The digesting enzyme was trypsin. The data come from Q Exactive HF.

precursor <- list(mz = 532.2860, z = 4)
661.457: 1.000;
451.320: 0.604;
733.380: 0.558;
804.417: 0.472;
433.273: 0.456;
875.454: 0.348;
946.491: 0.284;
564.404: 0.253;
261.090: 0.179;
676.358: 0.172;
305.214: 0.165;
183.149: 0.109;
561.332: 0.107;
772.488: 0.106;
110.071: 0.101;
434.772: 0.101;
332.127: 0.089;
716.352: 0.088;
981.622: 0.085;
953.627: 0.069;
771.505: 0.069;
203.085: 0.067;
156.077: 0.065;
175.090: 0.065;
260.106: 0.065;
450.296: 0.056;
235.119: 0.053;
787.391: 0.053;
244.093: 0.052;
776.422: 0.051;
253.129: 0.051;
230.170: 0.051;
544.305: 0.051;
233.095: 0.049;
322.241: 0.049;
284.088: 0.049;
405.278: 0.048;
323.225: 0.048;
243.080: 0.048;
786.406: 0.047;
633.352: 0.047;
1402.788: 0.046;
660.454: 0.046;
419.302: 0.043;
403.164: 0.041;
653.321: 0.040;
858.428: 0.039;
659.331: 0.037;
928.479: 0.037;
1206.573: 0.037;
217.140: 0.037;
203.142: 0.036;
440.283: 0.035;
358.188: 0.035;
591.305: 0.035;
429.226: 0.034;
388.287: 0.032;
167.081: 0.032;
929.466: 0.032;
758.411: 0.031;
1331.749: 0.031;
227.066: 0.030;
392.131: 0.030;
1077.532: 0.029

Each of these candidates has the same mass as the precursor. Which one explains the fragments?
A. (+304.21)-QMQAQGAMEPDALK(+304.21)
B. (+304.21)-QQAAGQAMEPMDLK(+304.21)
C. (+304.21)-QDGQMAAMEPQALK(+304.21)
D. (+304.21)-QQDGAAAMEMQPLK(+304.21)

Which one? D, (+304.21)-QQDGAAAMEMQPLK(+304.21). Matched b and y ions: 3 for A, 4 for B, 4 for C and 12 for D.

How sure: 0.99
Marked peaks: y1 at 451.320; y2 at 564.404; y3 at 661.457; b1 at 433.273; b2 at 561.332; b3 at 676.358; b4 at 733.380; b5 at 804.417; b6 at 875.454; b7 at 946.491; b8 at 1077.532; b9 at 1206.573; y4-H2O at 771.505; y4-NH3 at 772.488; b2-NH3 at 544.305; b3-NH3 at 659.331; b4-NH3 at 716.352; b5-H2O at 786.406; b5-NH3 at 787.391; b6-NH3 at 858.428; b7-H2O at 928.479; b7-NH3 at 929.466; a1 at 405.278; a5 at 776.422; AM-CO internal at 175.090; AM internal at 203.085; ME-CO internal at 233.095; ME-H2O internal at 243.080; QD internal at 244.093; MQ internal at 260.106; ME internal at 261.090; AME internal at 332.127; MEM internal at 392.131; AAME internal at 403.164; tag ion at 305.214